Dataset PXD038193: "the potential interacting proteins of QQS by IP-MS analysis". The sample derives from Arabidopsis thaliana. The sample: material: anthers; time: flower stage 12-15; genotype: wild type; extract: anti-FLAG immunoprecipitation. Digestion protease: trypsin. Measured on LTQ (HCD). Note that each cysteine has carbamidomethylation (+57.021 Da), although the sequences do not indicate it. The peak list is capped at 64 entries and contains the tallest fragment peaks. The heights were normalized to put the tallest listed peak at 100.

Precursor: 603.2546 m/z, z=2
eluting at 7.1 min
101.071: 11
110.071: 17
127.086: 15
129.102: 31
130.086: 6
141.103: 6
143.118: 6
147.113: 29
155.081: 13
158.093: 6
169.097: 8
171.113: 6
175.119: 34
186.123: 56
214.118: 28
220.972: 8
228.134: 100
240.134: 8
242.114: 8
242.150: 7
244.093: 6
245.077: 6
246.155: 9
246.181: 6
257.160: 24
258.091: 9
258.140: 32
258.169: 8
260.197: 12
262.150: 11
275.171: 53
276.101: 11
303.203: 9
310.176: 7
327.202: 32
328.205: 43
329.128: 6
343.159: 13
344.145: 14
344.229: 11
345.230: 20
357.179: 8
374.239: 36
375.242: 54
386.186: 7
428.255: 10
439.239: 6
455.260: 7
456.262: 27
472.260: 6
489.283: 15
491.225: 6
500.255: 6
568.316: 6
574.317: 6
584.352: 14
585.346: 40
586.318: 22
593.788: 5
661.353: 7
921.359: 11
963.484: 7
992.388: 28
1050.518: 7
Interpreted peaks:
ion	m/z
y1 +R	175.119
y2 +S	262.150
y4 +ND	491.225
y8	921.359
y9 +A	992.388
b2 +NV	214.118
y1-NH3	158.093
a2	186.123
a3	257.160
Shortlist:
1. NVAGEEDNDSR: 99%
Mods: none
Formula: C45H72N16O23
Calculated monoisotopic mass: 1204.4956 Da
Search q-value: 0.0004
Residues the ladder does not order: N1-V2, G4-D7, N8-D9